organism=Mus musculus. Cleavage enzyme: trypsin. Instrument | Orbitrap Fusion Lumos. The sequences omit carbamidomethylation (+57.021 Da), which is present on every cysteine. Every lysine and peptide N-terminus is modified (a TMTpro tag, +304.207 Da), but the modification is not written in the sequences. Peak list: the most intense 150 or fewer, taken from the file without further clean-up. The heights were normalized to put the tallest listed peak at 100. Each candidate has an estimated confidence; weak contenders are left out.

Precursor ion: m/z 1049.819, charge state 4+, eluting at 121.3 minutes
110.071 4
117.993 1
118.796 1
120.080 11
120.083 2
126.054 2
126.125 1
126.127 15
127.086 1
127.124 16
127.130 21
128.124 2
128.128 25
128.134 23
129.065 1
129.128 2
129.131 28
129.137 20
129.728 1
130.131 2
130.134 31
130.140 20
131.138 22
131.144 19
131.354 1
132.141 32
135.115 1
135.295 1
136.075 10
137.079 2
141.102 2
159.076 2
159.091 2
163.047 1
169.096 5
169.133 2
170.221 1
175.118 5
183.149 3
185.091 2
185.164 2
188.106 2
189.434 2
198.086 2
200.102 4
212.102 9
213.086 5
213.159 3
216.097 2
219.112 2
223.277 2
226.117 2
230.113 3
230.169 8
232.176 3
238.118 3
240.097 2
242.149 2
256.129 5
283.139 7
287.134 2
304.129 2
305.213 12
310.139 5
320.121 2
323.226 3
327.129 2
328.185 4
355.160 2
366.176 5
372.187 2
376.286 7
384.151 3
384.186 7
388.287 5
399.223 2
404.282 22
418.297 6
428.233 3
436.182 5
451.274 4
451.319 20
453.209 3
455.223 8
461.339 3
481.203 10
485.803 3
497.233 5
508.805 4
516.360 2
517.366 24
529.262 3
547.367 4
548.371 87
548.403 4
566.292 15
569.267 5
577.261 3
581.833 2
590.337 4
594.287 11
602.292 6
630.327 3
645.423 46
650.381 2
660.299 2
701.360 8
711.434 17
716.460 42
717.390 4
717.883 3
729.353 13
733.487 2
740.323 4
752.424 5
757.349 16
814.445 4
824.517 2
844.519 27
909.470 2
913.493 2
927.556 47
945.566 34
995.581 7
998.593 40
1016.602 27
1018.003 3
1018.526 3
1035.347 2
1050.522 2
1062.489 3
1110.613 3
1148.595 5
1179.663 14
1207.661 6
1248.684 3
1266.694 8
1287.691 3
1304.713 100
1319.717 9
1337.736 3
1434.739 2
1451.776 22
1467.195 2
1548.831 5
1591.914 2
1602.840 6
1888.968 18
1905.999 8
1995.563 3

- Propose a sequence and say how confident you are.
  VIQAQTAYSANPASQAFVLVDASAALPPDGNLYPK
Chance of being right: 0.99
Alternatives: none in contention

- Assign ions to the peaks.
  imm F = 120.080 | tag reporter = 126.125 | tag reporter = 126.127 | tag reporter = 127.124 | tag reporter = 127.130 | tag reporter = 128.124 | tag reporter = 128.128 | tag reporter = 128.134 | tag reporter = 129.128 | tag reporter = 129.131 | tag reporter = 129.137 | tag reporter = 130.131 | tag reporter = 130.134 | tag reporter = 130.140 | tag reporter = 131.138 | tag reporter = 131.144 | tag reporter = 132.141 | imm Y = 136.075 | imm Y isotope = 137.079 | internal PA-CO = 141.102 | internal SA = 159.076 | internal PA = 169.096 | internal PD-CO = 185.091 | internal VL-CO = 185.164 | internal SQ-H2O = 198.086 | internal QA = 200.102 | internal NP = 212.102 | internal PD = 213.086 | internal VL = 213.159 | internal SQ = 216.097 | internal AF = 219.112 | internal QT = 230.113 | internal PAS-H2O = 238.118 | internal IQ = 242.149 | internal PAS = 256.129 | internal ANP = 283.139 | internal ASQ = 287.134 | intact tag = 305.213 | internal PPD = 310.139 | internal LVD = 328.185 | internal AQTA = 372.187 | a1+ = 376.286 | internal PDGN = 384.151 | internal PASQ = 384.186 | internal LVDA = 399.223 | b1+ = 404.282 | internal YSAN = 436.182 | y1+ = 451.319 | internal PASQA = 455.223 | internal PPDGN = 481.203 | internal PDGNL = 497.233 | b2+ = 517.366 | y2+ = 548.371 | internal PPDGNL = 594.287 | internal PASQAF = 602.292 | b3+ = 645.423 | internal PDGNLY = 660.299 | y3+ = 711.434 | b4+ = 716.460 | y4+ = 824.517 | b5+ = 844.519 | b6-H2O+ = 927.556 | b6+ = 945.566 | y6+ = 995.581 | b7-H2O+ = 998.593 | b7+ = 1016.602 | y7+ = 1110.613 | b8+ = 1179.663 | y8+ = 1207.661 | b9-H2O+ = 1248.684 | b9+ = 1266.694 | y9-NH3+ = 1287.691 | y9+ = 1304.713 | b10-H2O+ = 1319.717 | b10+ = 1337.736 | b11-NH3+ = 1434.739 | b11+ = 1451.776 | b12+ = 1548.831 | b13-NH3+ = 1602.840 | b16-NH3+ = 1888.968 | b16+ = 1905.999

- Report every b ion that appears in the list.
  b1, b2, b3, b4, b5, b6, b7, b8, b9, b10, b11, b12 and b16.

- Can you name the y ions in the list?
  y1, y2, y3, y4, y6, y7, y8 and y9.